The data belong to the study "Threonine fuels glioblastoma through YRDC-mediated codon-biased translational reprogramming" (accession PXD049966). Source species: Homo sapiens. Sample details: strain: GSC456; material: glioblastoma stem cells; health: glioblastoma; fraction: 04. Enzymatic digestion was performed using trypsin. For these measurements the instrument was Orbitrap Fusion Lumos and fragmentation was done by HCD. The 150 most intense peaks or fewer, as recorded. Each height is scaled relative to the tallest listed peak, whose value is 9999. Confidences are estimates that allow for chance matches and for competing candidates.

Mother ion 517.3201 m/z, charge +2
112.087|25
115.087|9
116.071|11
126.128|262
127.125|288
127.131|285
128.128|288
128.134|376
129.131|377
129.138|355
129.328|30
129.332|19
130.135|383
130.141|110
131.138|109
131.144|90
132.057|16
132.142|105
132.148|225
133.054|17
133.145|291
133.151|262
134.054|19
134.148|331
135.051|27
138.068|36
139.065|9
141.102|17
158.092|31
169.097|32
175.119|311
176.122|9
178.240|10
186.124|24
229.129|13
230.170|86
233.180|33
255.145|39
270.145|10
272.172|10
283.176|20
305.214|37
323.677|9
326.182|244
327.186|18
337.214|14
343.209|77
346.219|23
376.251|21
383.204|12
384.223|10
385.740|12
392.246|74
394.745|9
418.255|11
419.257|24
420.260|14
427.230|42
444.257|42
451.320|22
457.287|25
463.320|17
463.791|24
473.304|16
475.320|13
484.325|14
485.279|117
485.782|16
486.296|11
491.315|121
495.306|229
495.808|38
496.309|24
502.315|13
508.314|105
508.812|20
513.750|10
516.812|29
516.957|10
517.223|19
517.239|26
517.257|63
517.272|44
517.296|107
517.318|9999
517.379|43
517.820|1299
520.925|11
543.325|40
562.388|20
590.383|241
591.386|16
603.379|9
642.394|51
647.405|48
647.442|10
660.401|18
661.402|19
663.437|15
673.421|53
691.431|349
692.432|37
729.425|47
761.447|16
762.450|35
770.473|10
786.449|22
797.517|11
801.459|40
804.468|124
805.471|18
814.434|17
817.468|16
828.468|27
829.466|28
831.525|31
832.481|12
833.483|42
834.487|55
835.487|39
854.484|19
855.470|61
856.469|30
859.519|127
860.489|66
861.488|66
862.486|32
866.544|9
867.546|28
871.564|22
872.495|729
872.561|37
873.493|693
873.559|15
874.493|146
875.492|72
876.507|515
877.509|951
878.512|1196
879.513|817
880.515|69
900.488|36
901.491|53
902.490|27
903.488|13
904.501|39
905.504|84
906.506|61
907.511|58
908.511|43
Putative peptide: [TMTpro]-SVVTPAR - 0.99
Theoretical neutral mass: 1032.6252 Da
Explained intensity: 68%
Neutral mass: 1032.626 Da
Ion assignments:
p^2+ 517.318
p^2+ isotope 517.820
reporter ion 130.135
reporter ion 129.131
reporter ion 128.134
reporter ion 129.138
b4 691.431
reporter ion 134.148
y1 175.119
reporter ion 133.145
reporter ion 128.128
reporter ion 127.125
reporter ion 127.131
reporter ion 126.128
reporter ion 133.151
y3-17 326.182
b3 590.383
reporter ion 132.148
b6 859.519
b2 491.315
reporter ion 130.141
reporter ion 131.138
p-18^2+ 508.314
reporter ion 132.142
reporter ion 131.144
y3 343.209
b1 392.246
b4-18 673.421
y6 642.394
y4 444.257
y4-17 427.230
y5 543.325
cleaved tag 305.214
b4 isotope 692.432
y1-17 158.092
a6 831.525
imm R-17 112.087
a3 562.388
p-18^2+ isotope 508.812
y3-17 isotope 327.186
a2 463.320
b3 isotope 591.386
b2-18 473.304
a4 663.437
y2-17 229.129
b5-18 770.473
internal TPA 270.145
y1 isotope 176.122